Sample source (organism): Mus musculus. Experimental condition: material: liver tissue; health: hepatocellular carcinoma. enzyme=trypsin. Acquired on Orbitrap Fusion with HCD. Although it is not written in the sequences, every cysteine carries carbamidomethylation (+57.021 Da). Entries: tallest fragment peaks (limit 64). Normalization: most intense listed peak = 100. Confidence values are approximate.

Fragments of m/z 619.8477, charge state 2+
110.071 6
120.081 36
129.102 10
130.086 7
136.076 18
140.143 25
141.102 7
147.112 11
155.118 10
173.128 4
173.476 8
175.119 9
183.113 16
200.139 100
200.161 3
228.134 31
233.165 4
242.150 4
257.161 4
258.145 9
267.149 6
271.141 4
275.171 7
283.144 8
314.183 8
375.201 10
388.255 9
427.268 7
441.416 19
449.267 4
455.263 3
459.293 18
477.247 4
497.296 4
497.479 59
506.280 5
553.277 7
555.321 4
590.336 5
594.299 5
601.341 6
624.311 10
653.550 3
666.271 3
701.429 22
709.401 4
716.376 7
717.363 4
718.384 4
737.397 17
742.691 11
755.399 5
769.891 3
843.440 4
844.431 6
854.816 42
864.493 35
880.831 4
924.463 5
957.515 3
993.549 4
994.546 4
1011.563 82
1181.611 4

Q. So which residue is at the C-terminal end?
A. K = lysine.

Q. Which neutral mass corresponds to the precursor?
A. The neutral mass is 1237.681 Da, from (m/z − 1.00728) × 2.

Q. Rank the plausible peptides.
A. NIFYK[GG]AIQK
Chance of being right: 0.99

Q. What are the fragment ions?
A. 120.081 = Imm-F; 129.102 = y1-H2O; 130.086 = y1-NH3; 136.076 = Imm-Y; 147.112 = y1; 200.139 = a2; 228.134 = b2; 242.150 = IQ internal; 257.161 = y2-H2O; 258.145 = y2-NH3; 275.171 = y2; 314.183 = K[GG]A internal; 375.201 = b3; 388.255 = y3; 427.268 = K[GG]AI internal; 459.293 = y4; 477.247 = YK[GG]A internal; 506.280 = y7²⁺; 553.277 = FYK[GG] internal; 555.321 = K[GG]AIQ internal; 624.311 = FYK[GG]A internal; 701.429 = y5; 864.493 = y6; 1011.563 = y7